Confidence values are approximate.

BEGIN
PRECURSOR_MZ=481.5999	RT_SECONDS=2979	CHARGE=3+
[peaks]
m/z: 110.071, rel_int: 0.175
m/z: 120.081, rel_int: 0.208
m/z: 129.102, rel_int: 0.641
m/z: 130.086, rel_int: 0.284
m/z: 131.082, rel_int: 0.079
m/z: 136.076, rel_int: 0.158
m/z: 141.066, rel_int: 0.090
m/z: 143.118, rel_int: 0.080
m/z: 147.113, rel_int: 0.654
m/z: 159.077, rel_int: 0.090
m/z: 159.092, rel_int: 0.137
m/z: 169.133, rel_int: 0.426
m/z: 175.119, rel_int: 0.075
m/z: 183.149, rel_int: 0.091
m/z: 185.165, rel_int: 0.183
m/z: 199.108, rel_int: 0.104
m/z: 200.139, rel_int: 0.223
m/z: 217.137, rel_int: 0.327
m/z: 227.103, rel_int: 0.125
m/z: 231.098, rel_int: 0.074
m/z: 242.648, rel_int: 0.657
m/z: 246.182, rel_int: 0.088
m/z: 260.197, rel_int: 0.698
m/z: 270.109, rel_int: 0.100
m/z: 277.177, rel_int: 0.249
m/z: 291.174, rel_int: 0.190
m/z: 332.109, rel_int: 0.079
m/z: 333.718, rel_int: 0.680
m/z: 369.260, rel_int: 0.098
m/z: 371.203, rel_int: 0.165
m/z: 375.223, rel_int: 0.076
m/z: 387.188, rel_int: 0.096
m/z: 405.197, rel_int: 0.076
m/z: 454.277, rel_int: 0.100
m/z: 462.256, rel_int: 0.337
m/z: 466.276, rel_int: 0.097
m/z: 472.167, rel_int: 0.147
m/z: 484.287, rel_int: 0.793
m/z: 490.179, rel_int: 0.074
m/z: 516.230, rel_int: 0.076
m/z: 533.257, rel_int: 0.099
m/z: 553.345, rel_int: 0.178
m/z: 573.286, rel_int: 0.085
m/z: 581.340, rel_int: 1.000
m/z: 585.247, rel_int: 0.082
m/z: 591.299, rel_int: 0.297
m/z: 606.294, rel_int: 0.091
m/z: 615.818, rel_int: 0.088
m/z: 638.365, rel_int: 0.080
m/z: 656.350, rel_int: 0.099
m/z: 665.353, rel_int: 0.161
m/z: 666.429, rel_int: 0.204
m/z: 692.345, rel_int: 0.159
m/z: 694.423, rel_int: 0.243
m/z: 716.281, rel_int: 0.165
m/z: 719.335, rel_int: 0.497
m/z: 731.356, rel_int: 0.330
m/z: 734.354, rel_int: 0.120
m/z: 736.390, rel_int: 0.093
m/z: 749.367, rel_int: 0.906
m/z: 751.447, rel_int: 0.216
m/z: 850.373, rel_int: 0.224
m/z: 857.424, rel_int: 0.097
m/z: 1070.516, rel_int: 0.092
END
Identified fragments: y1 +K (147.113); y2 +L (260.197); y3 +D (375.223); y4 +S (462.256); y5 +E (591.299); y6 +T (692.345); y7 +G (749.367); y11^2 (615.818); y12^2 +V (665.353); b3 +IVR (369.260); b4 +D (484.287); b4^2 (242.648); b5 +P (581.340); b5^2 (291.174); b6 +L (694.423); b7 +G (751.447); y1-H2O (129.102); y1-NH3 (130.086); y5-H2O (573.286); y7-H2O (731.356); y12-H2O^2 (656.350); b4-H2O (466.276); a2 (185.165); a5 (553.345); a6 (666.429); int. GT-CO (131.082); int. GT-H2O (141.066); int. GT (159.077); int. TE (231.098); int. ESD (332.109); int. VRD (371.203)
Leading candidate: IVRDPLGTESDLK (almost certain, 99%)
Calculated mass: 1441.7777 Da | Precursor error: +0.1 ppm | Backbone bonds with an ion: 12 of 12 | Neutral mass: 1441.778 Da

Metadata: Enzymatic digestion was performed using trypsin. Data were collected with HCD fragmentation on Orbitrap Exploris 480.